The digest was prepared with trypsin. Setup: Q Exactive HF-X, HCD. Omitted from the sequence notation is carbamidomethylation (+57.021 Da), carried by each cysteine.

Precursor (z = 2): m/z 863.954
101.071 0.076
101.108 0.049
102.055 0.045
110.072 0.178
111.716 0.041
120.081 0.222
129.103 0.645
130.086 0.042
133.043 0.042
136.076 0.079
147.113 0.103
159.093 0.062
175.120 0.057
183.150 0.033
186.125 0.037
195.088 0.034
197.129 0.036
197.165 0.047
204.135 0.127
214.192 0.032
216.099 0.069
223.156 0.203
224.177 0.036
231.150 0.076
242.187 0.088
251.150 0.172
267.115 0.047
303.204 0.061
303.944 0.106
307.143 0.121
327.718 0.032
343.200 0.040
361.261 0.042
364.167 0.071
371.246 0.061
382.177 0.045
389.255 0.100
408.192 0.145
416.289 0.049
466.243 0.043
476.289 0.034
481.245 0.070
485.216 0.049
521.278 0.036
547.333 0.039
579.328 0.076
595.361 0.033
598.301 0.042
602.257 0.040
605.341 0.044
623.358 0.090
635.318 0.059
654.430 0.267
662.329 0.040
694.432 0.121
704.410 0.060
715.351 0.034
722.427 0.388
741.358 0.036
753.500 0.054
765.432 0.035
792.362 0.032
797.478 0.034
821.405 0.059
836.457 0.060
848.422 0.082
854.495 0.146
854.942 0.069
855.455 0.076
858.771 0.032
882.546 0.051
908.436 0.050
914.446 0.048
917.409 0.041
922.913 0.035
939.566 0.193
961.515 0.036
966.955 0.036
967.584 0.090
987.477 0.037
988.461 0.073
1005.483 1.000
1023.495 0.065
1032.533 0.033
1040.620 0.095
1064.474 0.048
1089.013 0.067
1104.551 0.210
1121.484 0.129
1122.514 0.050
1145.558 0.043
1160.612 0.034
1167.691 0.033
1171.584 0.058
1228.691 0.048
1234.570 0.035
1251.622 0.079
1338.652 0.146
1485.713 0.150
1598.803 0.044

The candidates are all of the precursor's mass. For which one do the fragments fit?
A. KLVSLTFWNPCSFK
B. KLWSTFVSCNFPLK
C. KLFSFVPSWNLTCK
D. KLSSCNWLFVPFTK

C, which is KLFSFVPSWNLTCK. Count of matched b and y ions: 4 for A, 4 for B, 18 for C and 4 for D.

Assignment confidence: 0.99
Fragment ions: [(101.108, "a1"), (120.081, "immonium F"), (129.103, "y1-H2O"), (130.086, "y1-NH3"), (133.043, "immonium C(cam)"), (147.113, "y1"), (159.093, "immonium W"), (197.129, "internal VP"), (214.192, "a2"), (224.177, "b2-H2O"), (242.187, "b2"), (307.143, "y2"), (361.261, "a3"), (364.167, "internal FSF-H2O"), (371.246, "b3-H2O"), (382.177, "internal FSF"), (389.255, "b3"), (408.192, "y3"), (476.289, "b4"), (481.245, "internal FSFV"), (485.216, "internal PSWN"), (521.278, "y4"), (595.361, "a5"), (598.301, "internal PSWNL"), (605.341, "b5-H2O"), (623.358, "b5"), (635.318, "y5"), (694.432, "a6"), (704.410, "b6-H2O"), (722.427, "b6"), (821.405, "y6"), (854.942, "precursor-H2O^2"), (908.436, "y7"), (987.477, "y8-H2O"), (988.461, "y8-NH3"), (1005.483, "y8"), (1104.551, "y9"), (1251.622, "y10"), (1338.652, "y11"), (1485.713, "y12"), (1598.803, "y13")]